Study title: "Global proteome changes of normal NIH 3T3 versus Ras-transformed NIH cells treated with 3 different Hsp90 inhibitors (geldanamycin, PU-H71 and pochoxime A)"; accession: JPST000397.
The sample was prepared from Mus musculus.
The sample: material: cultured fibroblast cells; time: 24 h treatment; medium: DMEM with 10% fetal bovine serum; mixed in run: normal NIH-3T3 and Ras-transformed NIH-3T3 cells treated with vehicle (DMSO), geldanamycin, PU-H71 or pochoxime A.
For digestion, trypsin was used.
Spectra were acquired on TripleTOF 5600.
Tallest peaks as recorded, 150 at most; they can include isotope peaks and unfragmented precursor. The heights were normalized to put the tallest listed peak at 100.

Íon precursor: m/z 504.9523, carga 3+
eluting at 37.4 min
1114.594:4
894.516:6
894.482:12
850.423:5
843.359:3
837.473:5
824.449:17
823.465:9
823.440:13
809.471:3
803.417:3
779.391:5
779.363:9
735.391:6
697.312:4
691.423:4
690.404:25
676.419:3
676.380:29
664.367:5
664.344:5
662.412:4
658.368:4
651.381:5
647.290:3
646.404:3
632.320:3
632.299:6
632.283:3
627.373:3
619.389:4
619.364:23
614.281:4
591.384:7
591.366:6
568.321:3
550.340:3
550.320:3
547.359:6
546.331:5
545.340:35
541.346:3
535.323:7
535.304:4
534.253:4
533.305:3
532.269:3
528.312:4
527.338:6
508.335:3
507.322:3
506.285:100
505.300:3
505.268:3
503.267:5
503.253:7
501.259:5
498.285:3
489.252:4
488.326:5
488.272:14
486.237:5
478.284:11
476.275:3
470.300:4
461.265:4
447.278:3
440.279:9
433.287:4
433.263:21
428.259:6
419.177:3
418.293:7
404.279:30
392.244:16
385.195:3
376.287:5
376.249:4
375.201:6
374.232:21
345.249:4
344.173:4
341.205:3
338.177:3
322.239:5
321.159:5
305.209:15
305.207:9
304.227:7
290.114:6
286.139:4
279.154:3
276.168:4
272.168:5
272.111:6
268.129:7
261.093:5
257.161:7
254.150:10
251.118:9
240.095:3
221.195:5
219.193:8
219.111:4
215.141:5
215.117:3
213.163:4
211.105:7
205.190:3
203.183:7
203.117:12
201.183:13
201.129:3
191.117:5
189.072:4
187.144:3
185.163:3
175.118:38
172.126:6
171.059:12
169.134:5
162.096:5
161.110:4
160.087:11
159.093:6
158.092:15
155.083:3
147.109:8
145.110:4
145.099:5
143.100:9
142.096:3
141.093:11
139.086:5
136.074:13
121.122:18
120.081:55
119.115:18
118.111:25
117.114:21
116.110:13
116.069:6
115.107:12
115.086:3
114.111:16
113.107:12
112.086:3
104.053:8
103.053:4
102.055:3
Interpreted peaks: 175.118 y1 | 488.326 y4 | 545.340 y5 | 676.380 y6 | 823.440 y7 | 894.482 y8 | 392.244 b1 | 619.364 b3 | 690.404 b4 | 837.473 b5 | 158.092 y1-NH3 | 257.161 y2-NH3 | 470.300 y4-H2O | 527.338 y5-H2O | 528.312 y5-NH3 | 658.368 y6-H2O | 488.272 b2-H2O | 489.252 b2-NH3 | 478.284 a2 | 591.384 a3 | 662.412 a4 | 290.114 internal-MGT | 104.053 immonium M | 112.086 immonium R-NH3 | 305.209 whole tag | 113.107 reporter ion | 114.111 reporter ion | 115.107 reporter ion | 116.110 reporter ion | 117.114 reporter ion | 118.111 reporter ion | 119.115 reporter ion | 121.122 reporter ion
Top candidate: [iTRAQ8plex]-SNIAFMGTLVR - 0.99
Chemical formula: C60[13C]7H113N18[15N]O18S
Monoisotopic mass: 1511.8437 Da
Explained intensity: 36%
Backbone bonds with an ion: 7 of 10
Order not fixed by the main ion series: N2-I3, T8-V10